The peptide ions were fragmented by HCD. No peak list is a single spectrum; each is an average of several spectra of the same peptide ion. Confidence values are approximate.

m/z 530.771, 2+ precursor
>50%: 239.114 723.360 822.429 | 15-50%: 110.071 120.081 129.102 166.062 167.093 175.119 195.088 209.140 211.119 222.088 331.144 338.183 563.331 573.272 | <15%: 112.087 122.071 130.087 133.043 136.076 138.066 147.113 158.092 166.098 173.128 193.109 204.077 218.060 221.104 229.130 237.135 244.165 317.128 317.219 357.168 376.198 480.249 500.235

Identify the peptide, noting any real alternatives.
THVC[+57.0215]GLFAR
Match confidence: 0.99

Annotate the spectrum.
ion	m/z
Imm-H	110.071
Imm-R-NH3	112.087
Imm-F	120.081
Imm-C(cam)	133.043
y(1)-NH3	158.092
y(1)	175.119
internal-HV-CO	209.140
a(2)	211.119
internal-C[+57.0215]G	218.060
b(2)-H2O	221.104
y(2)-NH3	229.130
internal-HV	237.135
b(2)	239.114
internal-VC[+57.0215]G	317.128
internal-C[+57.0215]GL	331.144
b(3)	338.183
y(3)-NH3	376.198
y(8)++	480.249
y(5)	563.331
y(6)	723.360
y(7)	822.429